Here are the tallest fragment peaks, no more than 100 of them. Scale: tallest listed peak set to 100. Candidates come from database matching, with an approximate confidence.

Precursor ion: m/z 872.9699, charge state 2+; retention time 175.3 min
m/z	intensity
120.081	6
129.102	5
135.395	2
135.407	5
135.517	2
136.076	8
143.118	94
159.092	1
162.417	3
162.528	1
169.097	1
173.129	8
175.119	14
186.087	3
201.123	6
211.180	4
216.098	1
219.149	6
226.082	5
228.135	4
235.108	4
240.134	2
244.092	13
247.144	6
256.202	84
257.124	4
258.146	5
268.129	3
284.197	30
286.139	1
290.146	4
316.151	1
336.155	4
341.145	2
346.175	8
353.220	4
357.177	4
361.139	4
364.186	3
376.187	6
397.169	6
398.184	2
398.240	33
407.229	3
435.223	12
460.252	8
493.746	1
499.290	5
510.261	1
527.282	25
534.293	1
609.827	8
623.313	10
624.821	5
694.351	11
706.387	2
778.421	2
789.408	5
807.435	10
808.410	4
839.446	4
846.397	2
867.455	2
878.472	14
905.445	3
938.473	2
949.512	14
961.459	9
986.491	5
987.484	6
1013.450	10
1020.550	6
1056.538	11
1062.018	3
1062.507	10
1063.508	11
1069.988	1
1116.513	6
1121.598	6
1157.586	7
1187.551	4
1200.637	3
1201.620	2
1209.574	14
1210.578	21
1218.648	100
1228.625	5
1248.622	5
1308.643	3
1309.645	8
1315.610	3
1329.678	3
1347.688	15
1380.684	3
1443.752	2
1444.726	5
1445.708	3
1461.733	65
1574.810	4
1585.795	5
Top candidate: [+57.0215]-IINEPTAAALAYGLDR
Certainty: 0.80
Peaks accounted for: 136.076: imm(Y), 143.118: a1, 175.119: y1, 216.098: NE-CO internal, 226.082: NE-H2O internal, 228.135: IN internal, 235.108: AY internal, 244.092: NE internal, 256.202: a2, 284.197: b2, 286.139: GLD internal, 290.146: y2, 341.145: NEP internal, 357.177: INE internal, 398.240: b3, 460.252: y4, 499.290: a4, 510.261: b4-NH3, 527.282: b4, 609.827: y12++, 623.313: y5, 694.351: y6, 807.435: y7, 867.455: b8, 878.472: y8, 949.512: y9, 1020.550: y10, 1121.598: y11, 1200.637: y12-H2O, 1201.620: y12-NH3, 1218.648: y12, 1329.678: y13-H2O, 1347.688: y13, 1461.733: y14, 1574.810: y15

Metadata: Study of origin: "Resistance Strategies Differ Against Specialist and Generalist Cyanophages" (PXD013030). Recorded for this sample: organism: Synechococcus; treatment: cyanophage infection. Proteolysis was carried out with trypsin. Measured on Q Exactive (HCD).